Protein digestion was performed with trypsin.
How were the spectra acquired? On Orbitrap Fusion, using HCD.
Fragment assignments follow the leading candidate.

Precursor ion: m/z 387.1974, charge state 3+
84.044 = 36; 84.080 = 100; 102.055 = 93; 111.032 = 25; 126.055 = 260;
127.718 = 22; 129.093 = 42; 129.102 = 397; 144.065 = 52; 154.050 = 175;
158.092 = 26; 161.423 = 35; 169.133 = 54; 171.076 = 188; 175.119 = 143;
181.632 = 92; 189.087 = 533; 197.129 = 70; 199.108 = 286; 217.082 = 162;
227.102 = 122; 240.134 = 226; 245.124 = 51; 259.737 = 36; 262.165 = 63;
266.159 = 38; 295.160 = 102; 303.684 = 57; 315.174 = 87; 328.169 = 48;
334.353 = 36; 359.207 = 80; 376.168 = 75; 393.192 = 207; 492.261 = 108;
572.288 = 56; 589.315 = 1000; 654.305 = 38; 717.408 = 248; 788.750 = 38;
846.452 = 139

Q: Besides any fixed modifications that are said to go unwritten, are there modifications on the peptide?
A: No, none.

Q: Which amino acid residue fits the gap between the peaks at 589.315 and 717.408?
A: Spacing 128.093 -> lysine (K), residue mass 128.095.

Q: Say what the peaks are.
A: [(175.12, "y1"), (393.19, "y3"), (492.26, "y4"), (589.32, "y5"), (295.16, "y5++"), (717.41, "y6"), (359.21, "y6++"), (846.45, "y7"), (315.17, "y8+++"), (217.08, "b2"), (158.09, "y1-NH3"), (245.12, "y2-NH3"), (376.17, "y3-NH3"), (572.29, "y5-NH3"), (189.09, "a2"), (169.13, "PV-CO internal"), (197.13, "PV internal"), (199.11, "EP-CO internal"), (227.10, "EP internal"), (328.17, "PVM internal"), (84.04, "Imm-E-H2O"), (84.08, "Imm-K-NH3"), (102.06, "Imm-E")]

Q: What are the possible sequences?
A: SEPEKPVMSR
Probability: 99%